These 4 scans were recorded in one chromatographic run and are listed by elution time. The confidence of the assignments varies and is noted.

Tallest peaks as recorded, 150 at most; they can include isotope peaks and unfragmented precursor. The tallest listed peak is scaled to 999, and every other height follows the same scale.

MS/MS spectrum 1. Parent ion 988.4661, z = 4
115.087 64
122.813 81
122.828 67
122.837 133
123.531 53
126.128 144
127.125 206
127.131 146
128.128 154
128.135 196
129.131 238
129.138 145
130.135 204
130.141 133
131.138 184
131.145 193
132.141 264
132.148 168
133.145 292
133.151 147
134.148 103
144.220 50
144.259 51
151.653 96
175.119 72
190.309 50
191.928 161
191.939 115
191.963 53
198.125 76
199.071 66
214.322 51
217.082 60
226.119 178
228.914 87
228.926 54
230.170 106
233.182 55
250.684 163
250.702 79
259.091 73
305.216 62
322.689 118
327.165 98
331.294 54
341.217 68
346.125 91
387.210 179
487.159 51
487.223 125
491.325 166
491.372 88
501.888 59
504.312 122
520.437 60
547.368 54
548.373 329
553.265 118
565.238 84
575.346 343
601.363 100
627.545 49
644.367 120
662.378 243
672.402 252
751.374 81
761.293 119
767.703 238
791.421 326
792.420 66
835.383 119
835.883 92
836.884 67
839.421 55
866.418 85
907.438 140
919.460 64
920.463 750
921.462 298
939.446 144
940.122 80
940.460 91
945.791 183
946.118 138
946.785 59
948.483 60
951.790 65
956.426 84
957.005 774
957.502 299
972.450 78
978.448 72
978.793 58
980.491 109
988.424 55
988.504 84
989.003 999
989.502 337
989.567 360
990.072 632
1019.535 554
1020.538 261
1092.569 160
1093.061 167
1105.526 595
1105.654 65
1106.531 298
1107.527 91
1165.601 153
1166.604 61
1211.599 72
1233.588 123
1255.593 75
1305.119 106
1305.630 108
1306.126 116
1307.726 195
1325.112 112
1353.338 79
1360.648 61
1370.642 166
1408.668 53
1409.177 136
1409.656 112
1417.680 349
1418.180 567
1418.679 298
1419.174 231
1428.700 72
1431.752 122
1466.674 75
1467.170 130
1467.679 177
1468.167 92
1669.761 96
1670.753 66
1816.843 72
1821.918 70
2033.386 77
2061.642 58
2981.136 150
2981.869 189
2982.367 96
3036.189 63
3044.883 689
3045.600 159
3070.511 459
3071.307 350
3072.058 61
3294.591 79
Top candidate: (tmtpro)-AGAASEEVPQTSLSSARPGT(ph)PSDHQPQEATQFER - unlikely, 35%; alternatively (tmtpro)-AGAASEEVPQTS(ph)LSSARPGTPSDHQPQEATQFER - unlikely, 20%; alternatively (tmtpro)-AGAASEEVPQTSLS(ph)SARPGTPSDHQPQEATQFER - unlikely, 10%; alternatively (tmtpro)-AGAASEEVPQTSLSS(ph)ARPGTPSDHQPQEATQFER - unlikely, 10%
Too few site-determining ions to place the modification firmly.
Peak assignments (first sequence):
reporter ion 126.128
reporter ion 127.125
reporter ion 127.131
reporter ion 128.128
reporter ion 128.135
reporter ion 129.131
reporter ion 129.138
reporter ion 130.135
reporter ion 130.141
reporter ion 131.138
reporter ion 131.145
reporter ion 132.141
reporter ion 132.148
reporter ion 133.145
reporter ion 133.151
reporter ion 134.148
y1 175.119
y3^2 226.119
whole tag 305.216
internal PQT 327.165
internal SEE 346.125
b3 504.312
y9^2 553.265
internal PSDHQ 565.238
b4 575.346
b5-H2O 644.367
b5 662.378
y6 751.374
b6 791.421
b6 iso1 792.420
y14^2 835.383
y14^2 iso1 835.883
b7 920.463
b7 iso1 921.462
b8 1019.535
b8 iso1 1020.538
b20-H3PO4^2 1092.569
b20-H3PO4^2 iso1 1093.061
y9 1105.526
y9 iso1 1106.531
y9 iso2 1107.527
y10 1233.588
y24-H3PO4^2 1305.119
y24-H3PO4^2 iso1 1305.630
y24-H3PO4^2 iso2 1306.126
y11 1370.642
y26-H3PO4^2 1417.680
y26-H3PO4^2 iso1 1418.180
y26-H3PO4^2 iso2 1418.679
y26-H3PO4^2 iso3 1419.174
y26^2 1466.674
y26^2 iso1 1467.170
y26^2 iso2 1467.679
y14 1669.761
y14 iso1 1670.753

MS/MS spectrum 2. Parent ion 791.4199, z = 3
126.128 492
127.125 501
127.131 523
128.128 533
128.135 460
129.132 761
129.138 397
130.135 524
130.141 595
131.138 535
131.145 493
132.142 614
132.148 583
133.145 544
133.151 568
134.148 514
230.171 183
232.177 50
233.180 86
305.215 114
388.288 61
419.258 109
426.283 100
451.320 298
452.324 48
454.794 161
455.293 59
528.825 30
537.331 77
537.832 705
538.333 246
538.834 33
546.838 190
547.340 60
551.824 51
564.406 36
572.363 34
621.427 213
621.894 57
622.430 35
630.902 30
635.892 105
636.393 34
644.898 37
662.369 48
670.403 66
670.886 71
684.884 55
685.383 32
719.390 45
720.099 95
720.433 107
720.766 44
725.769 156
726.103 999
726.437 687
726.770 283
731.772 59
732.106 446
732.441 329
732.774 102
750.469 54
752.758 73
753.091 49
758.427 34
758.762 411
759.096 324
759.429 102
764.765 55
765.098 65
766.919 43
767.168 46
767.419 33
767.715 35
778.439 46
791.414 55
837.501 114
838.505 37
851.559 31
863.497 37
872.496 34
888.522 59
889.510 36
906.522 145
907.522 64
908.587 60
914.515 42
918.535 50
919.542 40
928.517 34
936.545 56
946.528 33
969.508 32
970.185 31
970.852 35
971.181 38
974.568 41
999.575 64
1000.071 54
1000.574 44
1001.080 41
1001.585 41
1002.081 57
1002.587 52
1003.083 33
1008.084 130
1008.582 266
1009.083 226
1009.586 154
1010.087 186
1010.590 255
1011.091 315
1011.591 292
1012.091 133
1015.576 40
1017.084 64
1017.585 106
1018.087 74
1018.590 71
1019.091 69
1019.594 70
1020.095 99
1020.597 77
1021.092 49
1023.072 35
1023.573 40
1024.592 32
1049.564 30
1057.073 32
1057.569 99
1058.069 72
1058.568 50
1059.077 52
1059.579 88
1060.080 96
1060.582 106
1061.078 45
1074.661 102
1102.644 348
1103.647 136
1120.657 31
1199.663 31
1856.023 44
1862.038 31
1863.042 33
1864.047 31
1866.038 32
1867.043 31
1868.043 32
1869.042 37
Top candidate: (tmtpro)-NK(tmtpro)GPS(ph)PVS(ph)SEGIK(tmtpro) - probable, 95%
PTMs: a TMTpro tag on the N-terminus, a TMTpro tag on K2, phosphorylation on S5, phosphorylation on S8 and a TMTpro tag on K13
Calculated mass: 2371.2371 Da
Precursor error: +0.3 ppm
Explained intensity: 58%
Peak assignments:
reporter ion 126.128
reporter ion 127.125
reporter ion 127.131
reporter ion 128.128
reporter ion 128.135
reporter ion 129.132
reporter ion 129.138
reporter ion 130.135
reporter ion 130.141
reporter ion 131.138
reporter ion 131.145
reporter ion 132.142
reporter ion 132.148
reporter ion 133.145
reporter ion 133.151
reporter ion 134.148
whole tag 305.215
b1 419.258
b2^2 426.283
y1 451.320
y1 iso1 452.324
b3^2 454.794
b3^2 iso1 455.293
b5-H3PO4^2 537.832
b5-H3PO4^2 iso1 538.333
b5-H3PO4^2 iso2 538.834
y8-H3PO4^2 551.824
y2 564.406
y3 621.427
y3 iso1 622.430
b7-H3PO4^2 635.892
b7-H3PO4^2 iso1 636.393
b7^2 684.884
b7^2 iso1 685.383
b8-H3PO4^2 719.390
y4 750.469
p-H3PO4^3 758.762
p-H3PO4^3 iso1 759.096
p-H3PO4^3 iso2 759.429
y5 837.501
y5 iso1 838.505
b2 851.559
y6-H3PO4 906.522
y6-H3PO4 iso1 907.522
b3 908.587
y12-H3PO4^2 928.517
b5-H3PO4 1074.661
y8-H3PO4 1102.644
y8-H3PO4 iso1 1103.647
y12-H3PO4 1856.023

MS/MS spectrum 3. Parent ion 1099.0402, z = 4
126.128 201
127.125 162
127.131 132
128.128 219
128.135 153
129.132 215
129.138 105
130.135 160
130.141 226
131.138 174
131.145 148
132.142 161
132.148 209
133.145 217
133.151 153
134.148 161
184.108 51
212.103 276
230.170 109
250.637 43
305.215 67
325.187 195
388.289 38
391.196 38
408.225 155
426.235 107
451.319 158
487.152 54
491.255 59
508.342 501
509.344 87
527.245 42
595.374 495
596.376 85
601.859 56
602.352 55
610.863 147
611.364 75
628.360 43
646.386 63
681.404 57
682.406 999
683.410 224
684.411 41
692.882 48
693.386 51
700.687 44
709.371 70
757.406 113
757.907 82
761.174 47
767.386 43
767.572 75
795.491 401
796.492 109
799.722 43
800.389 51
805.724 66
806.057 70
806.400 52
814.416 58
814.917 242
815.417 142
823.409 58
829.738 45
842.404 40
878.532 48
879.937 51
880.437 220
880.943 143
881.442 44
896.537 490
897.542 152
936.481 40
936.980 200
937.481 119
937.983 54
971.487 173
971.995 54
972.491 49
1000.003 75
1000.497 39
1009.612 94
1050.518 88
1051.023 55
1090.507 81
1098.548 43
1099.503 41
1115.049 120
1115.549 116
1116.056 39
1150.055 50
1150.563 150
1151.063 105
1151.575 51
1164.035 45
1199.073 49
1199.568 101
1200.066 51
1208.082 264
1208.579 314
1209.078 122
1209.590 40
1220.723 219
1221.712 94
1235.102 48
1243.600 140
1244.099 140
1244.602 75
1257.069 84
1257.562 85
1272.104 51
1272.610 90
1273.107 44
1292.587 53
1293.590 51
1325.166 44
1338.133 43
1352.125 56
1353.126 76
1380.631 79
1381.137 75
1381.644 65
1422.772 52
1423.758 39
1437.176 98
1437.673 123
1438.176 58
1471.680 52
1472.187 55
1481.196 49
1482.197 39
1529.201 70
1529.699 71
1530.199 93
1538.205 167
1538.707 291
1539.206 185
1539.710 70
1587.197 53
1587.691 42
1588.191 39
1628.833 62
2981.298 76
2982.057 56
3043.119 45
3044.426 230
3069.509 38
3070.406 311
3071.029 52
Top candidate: (tmtpro)-STSENK(tmtpro)EEDMLS(ph)GTEADAGC(cam)GLSDPNLTLSSGK(tmtpro) - probable, 90%
PTMs: a TMTpro tag on the N-terminus, a TMTpro tag on K6, phosphorylation on S12, carbamidomethylation on C20 and a TMTpro tag on K33
Calculated mass: 4392.0808 Da
Precursor error: +11.6 ppm
Explained intensity: 80%
Peak assignments:
reporter ion 126.128
reporter ion 127.125
reporter ion 127.131
reporter ion 128.128
reporter ion 128.135
reporter ion 129.132
reporter ion 129.138
reporter ion 130.135
reporter ion 130.141
reporter ion 131.138
reporter ion 131.145
reporter ion 132.142
reporter ion 132.148
reporter ion 133.145
reporter ion 133.151
reporter ion 134.148
internal PN-CO 184.108
internal PN 212.103
whole tag 305.215
internal PNL 325.187
internal PNLT 426.235
y1 451.319
y2 508.342
y2 iso1 509.344
y3 595.374
y3 iso1 596.376
y9-H2O^2 601.859
y9-NH3^2 602.352
y9^2 610.863
y9^2 iso1 611.364
b6^2 628.360
y4 682.406
y4 iso1 683.410
y4 iso2 684.411
b7^2 692.882
b7^2 iso1 693.386
b4 709.371
b8^2 757.406
b8^2 iso1 757.907
y5 795.491
y5 iso1 796.492
b9^2 814.917
b9^2 iso1 815.417
b5 823.409
y6-H2O 878.532
b10^2 880.437
b10^2 iso1 880.943
b10^2 iso2 881.442
y6 896.537
y6 iso1 897.542
b11^2 936.980
b11^2 iso1 937.481
b11^2 iso2 937.983
b12-H3PO4^2 971.487
b12-H3PO4^2 iso1 971.995
b12-H3PO4^2 iso2 972.491
b13-H3PO4^2 1000.003
b13-H3PO4^2 iso1 1000.497
y7 1009.612
b14-H3PO4^2 1050.518
b14-H3PO4^2 iso1 1051.023
b14-H2O^2 1090.507
b15-H3PO4^2 1115.049
b15-H3PO4^2 iso1 1115.549
b15-H3PO4^2 iso2 1116.056
b16-H3PO4^2 1150.563
b16-H3PO4^2 iso1 1151.063
b16-H3PO4^2 iso2 1151.575
b15^2 1164.035
b17-H3PO4^2 1208.082
b17-H3PO4^2 iso1 1208.579
b17-H3PO4^2 iso2 1209.078
b17-H3PO4^2 iso3 1209.590
y9 1220.723
b18-H3PO4^2 1243.600
b18-H3PO4^2 iso1 1244.099
b18-H3PO4^2 iso2 1244.602
b17^2 1257.069
b17^2 iso1 1257.562
b19-H3PO4^2 1272.104
b19-H3PO4^2 iso1 1272.610
b19-H3PO4^2 iso2 1273.107
b18^2 1292.587
b20-H3PO4^2 1352.125
b21-H3PO4^2 1380.631
b21-H3PO4^2 iso1 1381.137
b21-H3PO4^2 iso2 1381.644
y11 1422.772
b22-H3PO4^2 1437.176
b22-H3PO4^2 iso1 1437.673
b22-H3PO4^2 iso2 1438.176
b24-H3PO4^2 1538.205
b24-H3PO4^2 iso1 1538.707
b24-H3PO4^2 iso2 1539.206
b24-H3PO4^2 iso3 1539.710
b24^2 1587.197
b24^2 iso1 1587.691
b24^2 iso2 1588.191
b9 1628.833

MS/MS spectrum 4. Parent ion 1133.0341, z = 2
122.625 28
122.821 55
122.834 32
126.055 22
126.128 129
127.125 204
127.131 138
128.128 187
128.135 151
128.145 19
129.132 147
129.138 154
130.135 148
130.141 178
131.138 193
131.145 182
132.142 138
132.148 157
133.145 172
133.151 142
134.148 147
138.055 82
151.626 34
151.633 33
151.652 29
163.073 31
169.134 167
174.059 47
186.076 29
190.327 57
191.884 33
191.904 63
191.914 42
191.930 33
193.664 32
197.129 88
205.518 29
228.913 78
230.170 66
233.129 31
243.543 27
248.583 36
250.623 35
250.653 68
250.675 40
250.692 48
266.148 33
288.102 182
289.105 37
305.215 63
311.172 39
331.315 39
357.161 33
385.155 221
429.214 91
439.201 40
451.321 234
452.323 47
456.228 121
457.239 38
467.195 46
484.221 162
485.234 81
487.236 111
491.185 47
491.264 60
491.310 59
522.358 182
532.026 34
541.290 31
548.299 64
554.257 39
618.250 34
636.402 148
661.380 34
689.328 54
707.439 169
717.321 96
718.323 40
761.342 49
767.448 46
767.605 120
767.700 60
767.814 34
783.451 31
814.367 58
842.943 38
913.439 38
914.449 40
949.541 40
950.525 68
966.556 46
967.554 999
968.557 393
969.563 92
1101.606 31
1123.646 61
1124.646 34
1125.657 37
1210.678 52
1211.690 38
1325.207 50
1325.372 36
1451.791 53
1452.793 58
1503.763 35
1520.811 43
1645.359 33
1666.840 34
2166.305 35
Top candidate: (ac)-MNPVYS(ph)PGSSGVPYANAK(tmtpro) - probable, 95%
PTMs: acetylation on the N-terminus, phosphorylation on S6 and a TMTpro tag on K18
Calculated mass: 2264.0509 Da
Precursor error: +1.2 ppm
Explained intensity: 69%
Peak assignments:
reporter ion 126.128
reporter ion 127.125
reporter ion 127.131
reporter ion 128.128
reporter ion 128.135
reporter ion 129.132
reporter ion 129.138
reporter ion 130.135
reporter ion 130.141
reporter ion 131.138
reporter ion 131.145
reporter ion 132.142
reporter ion 132.148
reporter ion 133.145
reporter ion 133.151
reporter ion 134.148
internal PV-CO 169.134
b1 174.059
internal PV 197.129
b2 288.102
b2 iso1 289.105
whole tag 305.215
internal NPV 311.172
a3 357.161
b3 385.155
y1 451.321
y1 iso1 452.323
a4 456.228
b4-NH3 467.195
b4 484.221
internal PGSSGV 485.234
y2 522.358
y3 636.402
y4 707.439
y6-NH3 950.525
y6 967.554
y6 iso1 968.557
y6 iso2 969.563
y8 1123.646
y8 iso1 1124.646
y8 iso2 1125.657
y9 1210.678
y9 iso1 1211.690
y12 1451.791
y12 iso1 1452.793
y13-H3PO4 1520.811

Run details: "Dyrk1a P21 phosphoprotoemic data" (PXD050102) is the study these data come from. The sample was prepared from Mus musculus. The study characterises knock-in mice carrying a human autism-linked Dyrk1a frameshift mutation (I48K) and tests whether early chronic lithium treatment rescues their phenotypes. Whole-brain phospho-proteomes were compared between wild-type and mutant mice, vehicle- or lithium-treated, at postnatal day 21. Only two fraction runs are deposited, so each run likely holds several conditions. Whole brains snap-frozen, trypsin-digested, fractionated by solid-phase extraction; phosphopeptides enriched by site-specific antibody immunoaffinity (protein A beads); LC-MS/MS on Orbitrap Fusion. The sample: material: whole brain; time: postnatal day 21; extract: phosphopeptide immunoaffinity enrichment. Protease used: trypsin. Mass spectrometer Orbitrap Fusion, fragmentation HCD.